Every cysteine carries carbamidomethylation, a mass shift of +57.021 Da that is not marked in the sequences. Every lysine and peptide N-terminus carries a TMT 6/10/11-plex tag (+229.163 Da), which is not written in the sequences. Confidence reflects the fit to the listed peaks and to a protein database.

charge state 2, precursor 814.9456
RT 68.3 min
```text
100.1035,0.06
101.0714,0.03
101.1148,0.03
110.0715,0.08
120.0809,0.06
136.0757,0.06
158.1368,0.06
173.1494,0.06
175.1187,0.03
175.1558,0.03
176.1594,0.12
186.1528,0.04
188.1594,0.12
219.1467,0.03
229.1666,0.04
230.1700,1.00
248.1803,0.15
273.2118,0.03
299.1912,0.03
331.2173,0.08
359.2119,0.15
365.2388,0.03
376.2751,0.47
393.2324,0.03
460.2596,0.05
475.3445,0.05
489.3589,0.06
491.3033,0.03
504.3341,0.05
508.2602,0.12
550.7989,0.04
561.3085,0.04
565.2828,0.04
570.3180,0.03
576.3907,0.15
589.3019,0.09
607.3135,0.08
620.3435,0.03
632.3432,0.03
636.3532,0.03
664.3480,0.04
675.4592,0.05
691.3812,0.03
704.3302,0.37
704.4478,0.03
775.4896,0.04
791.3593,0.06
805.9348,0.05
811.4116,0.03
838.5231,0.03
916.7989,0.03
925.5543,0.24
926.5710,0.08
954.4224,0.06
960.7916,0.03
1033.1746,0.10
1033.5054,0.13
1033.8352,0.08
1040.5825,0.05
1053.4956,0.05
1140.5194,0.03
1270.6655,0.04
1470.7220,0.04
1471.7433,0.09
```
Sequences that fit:
#1 ETEN[Deamidated]SYVSLK: 0.99
Mods: deamidation on N4
Chemical formula: C66[13C]8H119N13[15N]2O25
Monoisotopic mass: 1627.8711 Da
Precursor error: +3.4 ppm
Intensity explained: 58%
Cleavages seen: 9 of 9
From protein: Pentraxin family member (CRP, C4T8B4)
Location: 33-42
Precursor neutral mass: 1627.877 Da
Fragment annotation: 136.0757 immonium Y; 230.1700 cleaved tag; 331.2173 a(1); 359.2119 b(1); 376.2751 y(1); 460.2596 b(2); 489.3589 y(2); 561.3085 a(3); 576.3907 y(3); 589.3019 b(3); 675.4592 y(4); 704.3302 b(4); 791.3593 b(5); 805.9348 precursor-H2O^2; 838.5231 y(5); 925.5543 y(6); 954.4224 b(6); 1040.5825 y(7); 1053.4956 b(7); 1140.5194 b(8); 1270.6655 y(9)

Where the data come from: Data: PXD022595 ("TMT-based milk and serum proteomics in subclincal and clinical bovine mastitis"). Organism(s): Bos taurus. Naturally occurring bovine mastitis was studied by quantifying milk and serum proteome changes in healthy cows, cows with subclinical mastitis and cows with clinical mastitis. Samples from individual cows were TMT sixplex labelled together with a pooled internal standard and analysed by shotgun LC-MS/MS; these runs are the serum sets. BCA protein assay; 35 µg protein reduced (DTT), alkylated (IAA), acetone-precipitated, trypsin-digested; TMT sixplex labelling with pooled internal standard; DDA LC-MS/MS on Q Exactive. Recorded for this sample: material: serum. Proteins were cut into peptides with trypsin. Spectra were acquired on Q Exactive.